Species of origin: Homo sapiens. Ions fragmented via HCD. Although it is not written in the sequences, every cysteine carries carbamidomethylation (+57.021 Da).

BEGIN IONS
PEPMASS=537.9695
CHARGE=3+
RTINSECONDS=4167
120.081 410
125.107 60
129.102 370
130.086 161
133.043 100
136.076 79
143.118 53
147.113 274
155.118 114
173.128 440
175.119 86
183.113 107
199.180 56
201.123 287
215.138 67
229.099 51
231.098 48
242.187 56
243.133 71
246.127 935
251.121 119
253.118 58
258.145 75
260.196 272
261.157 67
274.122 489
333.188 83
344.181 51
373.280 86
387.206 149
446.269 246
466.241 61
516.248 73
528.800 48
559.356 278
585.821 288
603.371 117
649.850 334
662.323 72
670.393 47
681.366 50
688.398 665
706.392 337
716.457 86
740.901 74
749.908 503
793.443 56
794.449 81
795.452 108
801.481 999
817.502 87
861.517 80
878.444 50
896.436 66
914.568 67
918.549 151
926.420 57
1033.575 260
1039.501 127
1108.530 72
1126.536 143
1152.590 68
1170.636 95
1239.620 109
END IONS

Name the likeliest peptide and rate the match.
LSLGAHN[+0.9840]TTLTEILK (very strong)

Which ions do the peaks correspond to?
m/z 147.11: y1 +K
m/z 260.20: y2 +L
m/z 373.28: y3 +I
m/z 603.37: y5 +TE
m/z 716.46: y6 +L
m/z 817.50: y7 +T
m/z 918.55: y8 +T
m/z 1033.58: y9 +N[+0.9840]
m/z 1170.64: y10 +H
m/z 585.82: y10++
m/z 649.85: y12++ +GA
m/z 706.39: y13++ +L
m/z 749.91: y14++ +S
m/z 201.12: b2 +LS
m/z 1239.62: b12
m/z 129.10: y1-H2O
m/z 130.09: y1-NH3
m/z 242.19: y2-H2O
m/z 740.90: y14-H2O++
m/z 183.11: b2-H2O
m/z 878.44: b9-H2O
m/z 173.13: a2
m/z 258.15: int SLG
m/z 344.18: int LTE

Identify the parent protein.
Alpha-1-antichymotrypsin (SERPINA3, P01011), residues 87 to 101.

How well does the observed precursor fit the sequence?
Calc. m/z 537.9699, error -0.8 ppm.